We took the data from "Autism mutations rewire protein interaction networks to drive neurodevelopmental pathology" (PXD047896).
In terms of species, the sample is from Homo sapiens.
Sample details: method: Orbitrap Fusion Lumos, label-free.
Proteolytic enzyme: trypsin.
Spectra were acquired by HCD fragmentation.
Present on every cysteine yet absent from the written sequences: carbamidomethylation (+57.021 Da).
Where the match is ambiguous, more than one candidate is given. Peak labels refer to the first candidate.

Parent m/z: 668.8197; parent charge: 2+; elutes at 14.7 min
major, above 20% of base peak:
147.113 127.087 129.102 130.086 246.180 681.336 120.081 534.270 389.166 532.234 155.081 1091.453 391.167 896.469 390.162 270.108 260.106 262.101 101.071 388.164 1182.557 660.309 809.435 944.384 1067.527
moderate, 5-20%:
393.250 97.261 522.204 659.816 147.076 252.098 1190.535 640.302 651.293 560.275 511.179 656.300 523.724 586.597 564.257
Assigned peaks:
| m/z | ion |
|---|---|
| 147.113 | y1 |
| 246.180 | y2 |
| 393.250 | y3 |
| 681.336 | y6 |
| 809.435 | y7 |
| 896.469 | y8 |
| 1067.527 | y10 |
| 534.270 | y10++ |
| 1182.557 | y11 |
| 640.302 | y12++ |
| 155.081 | b2 |
| 270.108 | b3 |
| 656.300 | b7 |
| 944.384 | b10 |
| 1091.453 | b11 |
| 1190.535 | b12 |
| 129.102 | y1-H2O |
| 130.086 | y1-NH3 |
| 252.098 | b3-H2O |
| 511.179 | b6-NH3 |
| 127.087 | a2 |
| 659.816 | precursor-H2O++ |
| 660.309 | precursor-NH3++ |
| 120.081 | immonium F |
Top candidate: GPDGNSKGCAFVK
ID confidence: 99%
Runners-up: n/a
Elemental formula: C56H89N17O19S; Share of listed intensity explained: 69%; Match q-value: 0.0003; Protein match: CUGBP Elav-like family member 4 (CELF4, Q9BZC1); Species: Homo sapiens; Residues the ladder does not order: G4-N5, G8-A10